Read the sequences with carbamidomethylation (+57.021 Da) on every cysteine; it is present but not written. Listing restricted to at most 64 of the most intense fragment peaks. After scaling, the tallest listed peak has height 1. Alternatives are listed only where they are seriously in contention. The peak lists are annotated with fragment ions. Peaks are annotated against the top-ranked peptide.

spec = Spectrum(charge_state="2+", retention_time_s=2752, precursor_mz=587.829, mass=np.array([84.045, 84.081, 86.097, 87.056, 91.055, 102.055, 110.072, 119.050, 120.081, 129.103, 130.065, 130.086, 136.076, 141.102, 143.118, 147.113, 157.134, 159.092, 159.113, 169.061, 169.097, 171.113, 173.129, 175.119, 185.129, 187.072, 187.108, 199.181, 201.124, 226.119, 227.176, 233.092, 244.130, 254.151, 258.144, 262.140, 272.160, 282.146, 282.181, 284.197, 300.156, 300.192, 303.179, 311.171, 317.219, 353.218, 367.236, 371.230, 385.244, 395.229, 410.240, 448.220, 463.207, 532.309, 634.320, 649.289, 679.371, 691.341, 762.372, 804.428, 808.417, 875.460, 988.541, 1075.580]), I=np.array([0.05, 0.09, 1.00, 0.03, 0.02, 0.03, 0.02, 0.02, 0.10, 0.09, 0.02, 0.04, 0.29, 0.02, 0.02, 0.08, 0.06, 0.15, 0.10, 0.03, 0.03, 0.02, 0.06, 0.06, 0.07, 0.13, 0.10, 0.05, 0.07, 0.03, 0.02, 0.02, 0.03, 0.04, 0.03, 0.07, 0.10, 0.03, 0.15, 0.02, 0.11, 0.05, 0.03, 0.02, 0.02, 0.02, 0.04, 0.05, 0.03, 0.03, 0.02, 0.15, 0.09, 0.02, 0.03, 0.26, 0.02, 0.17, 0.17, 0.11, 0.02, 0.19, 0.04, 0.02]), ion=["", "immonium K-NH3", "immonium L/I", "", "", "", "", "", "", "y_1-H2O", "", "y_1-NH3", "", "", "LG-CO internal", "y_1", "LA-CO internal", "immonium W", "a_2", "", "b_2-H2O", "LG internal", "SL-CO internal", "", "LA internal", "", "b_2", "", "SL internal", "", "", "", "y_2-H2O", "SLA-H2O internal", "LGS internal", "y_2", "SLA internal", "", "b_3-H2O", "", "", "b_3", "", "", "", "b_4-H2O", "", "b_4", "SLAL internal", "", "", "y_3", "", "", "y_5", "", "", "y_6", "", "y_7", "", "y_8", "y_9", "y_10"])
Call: VSLALGSVWDK
Reliability: secure
PTMs: none
Elemental formula: C54H87N13O16
Calculated mass: 1173.6394 Da
Intensity explained: 64%
Protein: Glucosidase II alpha-subunit (Q9R1N7)
Location: 9-19
Organism: Mus musculus
Precursor neutral mass: 1173.643 Da
Residues the ladder does not order: S7-V8

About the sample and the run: The specimen is from Mus musculus. EVs isolated from conditioned media of GAN-KP cells; proteins analysed by LC-MS/MS on a Q Exactive and searched against SwissProt Mus musculus. The sample: strain: GAN-KP gastric cancer cells; material: extracellular vesicles from conditioned medium. The proteins were cleaved with trypsin. Mass spectrometer: Q Exactive.